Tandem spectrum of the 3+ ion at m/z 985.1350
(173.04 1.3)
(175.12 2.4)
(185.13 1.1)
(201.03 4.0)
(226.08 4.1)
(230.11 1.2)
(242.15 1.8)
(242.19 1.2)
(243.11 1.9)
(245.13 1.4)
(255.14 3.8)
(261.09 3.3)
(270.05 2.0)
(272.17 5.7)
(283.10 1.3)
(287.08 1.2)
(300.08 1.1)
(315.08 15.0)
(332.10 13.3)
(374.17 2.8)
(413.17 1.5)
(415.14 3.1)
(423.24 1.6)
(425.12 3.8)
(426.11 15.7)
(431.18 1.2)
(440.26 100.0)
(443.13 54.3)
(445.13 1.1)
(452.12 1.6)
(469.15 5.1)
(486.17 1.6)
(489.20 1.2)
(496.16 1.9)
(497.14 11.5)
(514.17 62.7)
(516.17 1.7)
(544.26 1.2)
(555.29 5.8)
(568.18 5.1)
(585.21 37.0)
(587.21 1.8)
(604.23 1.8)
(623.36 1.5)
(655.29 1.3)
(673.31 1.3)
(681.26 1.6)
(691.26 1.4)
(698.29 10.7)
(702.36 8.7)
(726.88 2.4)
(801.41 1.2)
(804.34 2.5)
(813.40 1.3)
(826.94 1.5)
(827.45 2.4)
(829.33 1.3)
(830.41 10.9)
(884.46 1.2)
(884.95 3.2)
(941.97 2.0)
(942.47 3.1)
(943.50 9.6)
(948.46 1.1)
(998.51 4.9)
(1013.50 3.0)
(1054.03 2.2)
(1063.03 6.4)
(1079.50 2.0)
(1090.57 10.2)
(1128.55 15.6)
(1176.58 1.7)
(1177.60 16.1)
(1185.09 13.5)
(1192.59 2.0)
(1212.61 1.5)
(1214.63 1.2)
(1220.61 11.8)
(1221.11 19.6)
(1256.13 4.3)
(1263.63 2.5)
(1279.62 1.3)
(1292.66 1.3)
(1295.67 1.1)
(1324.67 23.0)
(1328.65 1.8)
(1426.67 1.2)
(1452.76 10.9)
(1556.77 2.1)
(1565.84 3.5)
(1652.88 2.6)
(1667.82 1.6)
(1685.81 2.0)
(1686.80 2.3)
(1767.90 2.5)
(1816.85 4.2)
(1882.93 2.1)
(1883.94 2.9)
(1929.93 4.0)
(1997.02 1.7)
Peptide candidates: {"C[Pyro-carbamidomethyl]GNQAALMELDDSLKFSFLQFDPAPR": 0.75}
Labelled peaks: 440.26: y4 | 514.17: b5 | 443.13: b4 | 585.21: b6 | 1324.67: y11 | 1221.11: y21^2+ iso1 | 1177.60: y10 | 426.11: b4-17 | 1128.55: y19^2+ | 315.08: b3 | 1185.09: y20^2+ | 1220.61: y21^2+ | 497.14: b5-17 | 1452.76: y12 | 830.41: y7 | 698.29: b7 | 1090.57: y9 | 943.50: y8 | 702.36: y6 | 1063.03: y18^2+ | 555.29: y5 | 272.17: y2 | 568.18: b6-17 | 998.51: y17^2+ | 1256.13: y22^2+ | 201.03: b2 | 255.14: y2-17 | 425.12: b4-18 | 1565.84: y13 | 261.09: internal ME | 415.14: a4 | 942.47: y16^2+ iso1 | 1883.94: y16 iso1 | 374.17: internal LME | 1652.88: y14 | 1767.90: y15 | 175.12: y1 | 726.88: y12^2+ | 827.45: y14^2+ iso1 | 1054.03: y18-18^2+ | 1882.93: y16 | 941.97: y16^2+ | 496.16: b5-18 | 243.11: internal NQ | 242.15: internal LQ | 1176.58: y20-17^2+ | 486.17: a5 | 423.24: y4-17 | 681.26: b7-17 | 826.94: y14^2+ | 245.13: internal LM | 173.04: a2 | 829.33: b8 | 884.46: y15^2+ | 242.19: internal LK | 489.20: internal MELD | 431.18: internal LDDS | 287.08: a3 | 185.13: internal AL

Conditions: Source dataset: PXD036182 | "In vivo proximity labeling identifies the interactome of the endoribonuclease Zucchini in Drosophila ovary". organism=Drosophila melanogaster. Sample conditions: material: ovary; genotype: transgenic Zucchini-TurboID; treatment: bait: Zucchini-TurboID; extract: streptavidin-enriched biotinylated peptides. The peptides result from digestion with trypsin. Mass spectrometer: Orbitrap Eclipse. Fragmentation method: HCD.